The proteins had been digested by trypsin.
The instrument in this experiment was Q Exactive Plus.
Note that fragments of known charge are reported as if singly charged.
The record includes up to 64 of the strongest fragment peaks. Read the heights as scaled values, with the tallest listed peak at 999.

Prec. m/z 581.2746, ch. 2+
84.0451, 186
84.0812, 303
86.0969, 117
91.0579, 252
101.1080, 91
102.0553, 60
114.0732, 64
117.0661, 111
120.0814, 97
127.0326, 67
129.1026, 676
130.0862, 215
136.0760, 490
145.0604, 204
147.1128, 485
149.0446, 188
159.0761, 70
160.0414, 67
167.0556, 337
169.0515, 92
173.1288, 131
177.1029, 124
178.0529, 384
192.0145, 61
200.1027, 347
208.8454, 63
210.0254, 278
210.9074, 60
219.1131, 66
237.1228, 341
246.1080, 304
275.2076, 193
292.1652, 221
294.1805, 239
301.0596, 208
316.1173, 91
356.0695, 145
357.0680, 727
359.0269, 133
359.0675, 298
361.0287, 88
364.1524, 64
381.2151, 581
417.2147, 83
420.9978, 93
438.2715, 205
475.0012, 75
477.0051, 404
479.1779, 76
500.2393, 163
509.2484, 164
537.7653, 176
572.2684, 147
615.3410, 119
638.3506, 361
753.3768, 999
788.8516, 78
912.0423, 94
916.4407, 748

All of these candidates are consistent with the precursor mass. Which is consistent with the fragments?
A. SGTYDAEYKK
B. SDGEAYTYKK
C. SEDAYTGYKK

Option: A; peptide: SGTYDAEYKK. Tally of matched b and y ions: 9 for A, 4 for B and 4 for C.

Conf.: 0.99
Assigned peaks: y1 (147.1128) | y2 (275.2076) | y3 (438.2715) | y5 (638.3506) | y6 (753.3768) | y7 (916.4407) | y8++ (509.2484) | b2 (145.0604) | b3 (246.1080) | y1-H2O (129.1026) | y1-NH3 (130.0862) | y8-H2O++ (500.2393) | a2 (117.0661) | precursor-H2O++ (572.2684) | internal AEY (364.1524) | internal YDAE (479.1779) | immonium E-H2O (84.0451) | immonium K-NH3 (84.0812) | immonium K (101.1080) | immonium E (102.0553) | immonium Y (136.0760)